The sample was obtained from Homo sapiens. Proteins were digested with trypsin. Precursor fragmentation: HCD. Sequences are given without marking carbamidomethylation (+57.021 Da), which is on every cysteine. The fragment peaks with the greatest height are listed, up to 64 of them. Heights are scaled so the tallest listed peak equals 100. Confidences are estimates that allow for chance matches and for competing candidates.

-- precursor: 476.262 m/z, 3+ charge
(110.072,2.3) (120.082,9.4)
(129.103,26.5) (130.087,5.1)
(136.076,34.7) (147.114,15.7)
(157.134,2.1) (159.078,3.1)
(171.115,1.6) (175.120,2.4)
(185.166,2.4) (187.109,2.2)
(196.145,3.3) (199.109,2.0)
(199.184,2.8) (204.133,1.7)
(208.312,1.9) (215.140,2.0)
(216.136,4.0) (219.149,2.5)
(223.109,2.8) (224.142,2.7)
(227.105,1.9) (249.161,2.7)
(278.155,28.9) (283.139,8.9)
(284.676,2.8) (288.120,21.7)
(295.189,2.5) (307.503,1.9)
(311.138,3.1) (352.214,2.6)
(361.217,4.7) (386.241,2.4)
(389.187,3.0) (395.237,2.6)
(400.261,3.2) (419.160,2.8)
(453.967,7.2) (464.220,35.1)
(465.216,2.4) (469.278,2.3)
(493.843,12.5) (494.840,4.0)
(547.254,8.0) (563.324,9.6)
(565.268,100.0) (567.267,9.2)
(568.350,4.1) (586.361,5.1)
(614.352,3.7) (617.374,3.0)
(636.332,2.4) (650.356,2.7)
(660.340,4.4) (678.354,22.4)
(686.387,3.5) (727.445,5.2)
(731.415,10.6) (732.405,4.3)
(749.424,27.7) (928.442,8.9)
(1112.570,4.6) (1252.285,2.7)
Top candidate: VSKALSYITGEMK
Estimated confidence: almost certain, 99%
Theoretical neutral mass: 1425.7538 Da
Intensity explained: 74%
Bonds covered: 10 of 12
Source protein: Urea transporter 2 (SLC14A2, Q15849)
Taxon: Homo sapiens
Observed mass: 1425.764 Da
Fragment annotation:
  129.10 y1-H2O
  130.09 y1-NH3
  136.08 imm. Y
  147.11 y1
  159.08 internal-TG
  187.11 b2
  215.14 internal-IT
  216.14 internal-SK
  278.16 y2
  283.14 y5 2+
  284.68 b6-H2O 2+
  288.12 internal-TGE
  386.24 b4
  389.19 y3-H2O
  419.16 internal-TGEM
  464.22 y4
  547.25 y5-H2O
  565.27 y5
  568.35 b6-H2O
  586.36 b6
  660.34 y6-H2O
  678.35 y6
  731.42 b7-H2O
  749.42 b7
  928.44 y8
  1112.57 y10